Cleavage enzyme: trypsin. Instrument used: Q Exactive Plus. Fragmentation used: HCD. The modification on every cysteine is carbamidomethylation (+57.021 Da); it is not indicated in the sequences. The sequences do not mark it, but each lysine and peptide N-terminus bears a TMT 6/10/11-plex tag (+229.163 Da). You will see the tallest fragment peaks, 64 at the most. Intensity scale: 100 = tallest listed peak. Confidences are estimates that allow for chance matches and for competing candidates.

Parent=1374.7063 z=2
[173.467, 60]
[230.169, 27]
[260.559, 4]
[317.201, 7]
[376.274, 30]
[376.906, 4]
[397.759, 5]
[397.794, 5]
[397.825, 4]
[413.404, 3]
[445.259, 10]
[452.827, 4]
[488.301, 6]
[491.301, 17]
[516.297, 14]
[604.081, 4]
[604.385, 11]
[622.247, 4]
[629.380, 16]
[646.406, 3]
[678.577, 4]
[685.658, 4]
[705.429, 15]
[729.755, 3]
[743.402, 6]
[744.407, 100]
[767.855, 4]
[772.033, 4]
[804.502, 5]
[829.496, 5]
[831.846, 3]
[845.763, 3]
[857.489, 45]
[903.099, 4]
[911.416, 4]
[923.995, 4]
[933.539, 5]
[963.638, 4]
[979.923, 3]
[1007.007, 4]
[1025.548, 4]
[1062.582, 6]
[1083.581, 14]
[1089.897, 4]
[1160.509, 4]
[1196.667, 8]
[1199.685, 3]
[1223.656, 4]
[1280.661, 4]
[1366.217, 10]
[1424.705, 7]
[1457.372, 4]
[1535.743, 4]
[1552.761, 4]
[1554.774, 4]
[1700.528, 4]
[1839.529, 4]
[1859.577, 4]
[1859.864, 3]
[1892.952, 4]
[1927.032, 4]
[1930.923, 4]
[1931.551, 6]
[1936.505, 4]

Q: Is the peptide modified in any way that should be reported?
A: None to report.

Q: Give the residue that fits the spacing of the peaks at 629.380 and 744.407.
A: It works out to 115.027, which fits aspartate (D) (residue mass 115.027).

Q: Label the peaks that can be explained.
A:
376.274 y1
491.301 y2
604.385 y3
705.429 y4
804.502 y5
933.539 y6
1062.582 y7
1280.661 y9
1424.705 y11
1552.761 y12
317.201 b1
445.259 b2
516.297 b3
629.380 b4
744.407 b5
857.489 b6
1083.581 b8
1196.667 b9
1535.743 y12-NH3
488.301 a3
829.496 a6
1366.217 parent-NH3^2+
230.169 tag ion

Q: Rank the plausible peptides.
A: SQALDLPEIQGSSMEEVTIDK (90%)